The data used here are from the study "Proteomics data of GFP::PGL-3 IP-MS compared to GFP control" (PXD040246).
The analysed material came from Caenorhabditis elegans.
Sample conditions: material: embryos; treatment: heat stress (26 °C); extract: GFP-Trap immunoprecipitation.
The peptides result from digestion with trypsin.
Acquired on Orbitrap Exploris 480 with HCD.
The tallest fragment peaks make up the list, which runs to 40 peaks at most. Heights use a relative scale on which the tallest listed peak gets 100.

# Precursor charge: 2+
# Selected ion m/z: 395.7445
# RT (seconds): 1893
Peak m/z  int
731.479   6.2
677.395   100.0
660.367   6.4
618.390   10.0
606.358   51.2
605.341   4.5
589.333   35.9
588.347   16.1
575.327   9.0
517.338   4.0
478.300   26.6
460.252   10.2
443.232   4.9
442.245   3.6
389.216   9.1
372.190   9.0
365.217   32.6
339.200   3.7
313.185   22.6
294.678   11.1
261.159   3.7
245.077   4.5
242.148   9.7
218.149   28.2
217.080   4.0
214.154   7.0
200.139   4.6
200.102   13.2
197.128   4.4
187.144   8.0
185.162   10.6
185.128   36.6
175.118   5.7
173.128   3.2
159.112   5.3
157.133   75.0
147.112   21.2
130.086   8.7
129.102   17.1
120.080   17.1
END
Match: LAQLFAK (prob. 99%)
Formula: C38H63N9O9; Calculated monoisotopic mass: 789.4749 Da; Mass error: -0.5 ppm; Matched intensity: 81%; Protein: TOG domain-containing protein (gcn-1, B3CJ34); Species: Caenorhabditis elegans; Measured neutral mass: 789.474 Da; Order not fixed by the main ion series: none
Assigned peaks: {"y1": 147.112, "y2": 218.149, "y3": 365.217, "y4": 478.300, "y5": 606.358, "y6": 677.395, "y6²⁺": 339.200, "b2": 185.128, "b3": 313.185, "y1-H2O": 129.102, "y1-NH3": 130.086, "y2-H2O": 200.139, "y5-NH3": 589.333, "y6-NH3": 660.367, "a2": 157.133, "int AQ": 200.102, "int QL-CO": 214.154, "int QL": 242.148, "int LF": 261.159, "int QLF": 389.216, "int AQLF": 460.252, "immonium F": 120.080}